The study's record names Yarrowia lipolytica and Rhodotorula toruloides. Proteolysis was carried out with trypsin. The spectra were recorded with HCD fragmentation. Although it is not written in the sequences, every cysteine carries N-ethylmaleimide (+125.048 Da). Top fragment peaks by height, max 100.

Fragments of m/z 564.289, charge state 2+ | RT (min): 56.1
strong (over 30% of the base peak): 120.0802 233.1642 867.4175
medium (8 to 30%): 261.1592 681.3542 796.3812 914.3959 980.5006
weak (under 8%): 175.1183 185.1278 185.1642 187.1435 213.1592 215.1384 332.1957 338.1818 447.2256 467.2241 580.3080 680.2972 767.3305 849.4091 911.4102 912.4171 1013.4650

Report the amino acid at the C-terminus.
Arginine, written R.

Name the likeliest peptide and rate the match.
{"FLADTLEYR": 0.99}

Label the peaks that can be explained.
Imm-F at 120.0802, y1 at 175.1183, internal-LA at 185.1278, internal-TL-CO at 187.1435, internal-TL at 215.1384, a2 at 233.1642, b2 at 261.1592, b3 at 332.1957, y2 at 338.1818, b4 at 447.2256, y3 at 467.2241, y4 at 580.3080, y5 at 681.3542, y6 at 796.3812, y7-H2O at 849.4091, y7 at 867.4175, y8 at 980.5006

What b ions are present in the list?
b2, b3 and b4.

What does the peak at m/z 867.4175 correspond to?
m/z 867.4175 is y7: the last 7 residues (ADTLEYR), charge 1+.

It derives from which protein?
RHTO0S02e15148g1_1 (RHTO0S_02e15148g, A0A061AK32, Rhodotorula toruloides), residues 678 to 686; number of other genes with the same peptide: 3.